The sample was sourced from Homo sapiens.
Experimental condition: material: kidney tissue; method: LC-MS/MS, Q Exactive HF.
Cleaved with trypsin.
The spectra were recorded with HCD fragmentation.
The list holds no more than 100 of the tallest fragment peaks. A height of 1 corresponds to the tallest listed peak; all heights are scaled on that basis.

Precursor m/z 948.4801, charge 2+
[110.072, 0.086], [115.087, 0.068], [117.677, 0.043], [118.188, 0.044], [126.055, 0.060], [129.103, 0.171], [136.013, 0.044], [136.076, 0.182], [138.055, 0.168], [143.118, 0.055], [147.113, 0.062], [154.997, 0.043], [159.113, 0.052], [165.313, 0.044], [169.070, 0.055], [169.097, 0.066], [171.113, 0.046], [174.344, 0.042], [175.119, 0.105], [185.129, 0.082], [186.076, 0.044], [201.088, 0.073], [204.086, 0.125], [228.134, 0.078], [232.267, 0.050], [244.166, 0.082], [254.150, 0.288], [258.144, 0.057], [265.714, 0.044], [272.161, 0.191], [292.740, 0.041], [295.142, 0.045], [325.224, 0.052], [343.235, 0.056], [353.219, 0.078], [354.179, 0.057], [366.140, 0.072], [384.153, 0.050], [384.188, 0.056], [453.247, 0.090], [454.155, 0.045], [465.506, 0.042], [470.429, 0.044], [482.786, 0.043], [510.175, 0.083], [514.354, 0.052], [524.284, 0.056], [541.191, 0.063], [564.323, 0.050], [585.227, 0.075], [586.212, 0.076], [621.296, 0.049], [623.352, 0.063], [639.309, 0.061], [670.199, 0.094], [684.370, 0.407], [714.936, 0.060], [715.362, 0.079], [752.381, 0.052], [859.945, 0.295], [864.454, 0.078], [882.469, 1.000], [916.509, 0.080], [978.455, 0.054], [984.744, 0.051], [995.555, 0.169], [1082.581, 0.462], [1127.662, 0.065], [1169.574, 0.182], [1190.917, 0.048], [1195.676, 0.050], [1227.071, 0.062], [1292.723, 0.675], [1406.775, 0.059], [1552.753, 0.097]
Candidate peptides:
1. AESNSNPISLPTPQNTPK picked at isotope +1 90%
Explained intensity: 44%
Bond coverage: 10 of 17
From protein: Myomegalin (PDE4DIP, Q5VU43)
Location: 1669-1686
Fragment ions: y1 at 147.11 | y2 at 244.17 | y6 at 684.37 | y8 at 882.47 | y9 at 995.56 | y10 at 1082.58 | y11 at 1195.68 | y12 at 1292.72 | y13 at 1406.78 | b2 at 201.09 | y1-18 at 129.10 | y8-18 at 864.45 | b4-18 at 384.15 | b6-18 at 585.23 | b6-17 at 586.21 | internal PTPQNT at 639.31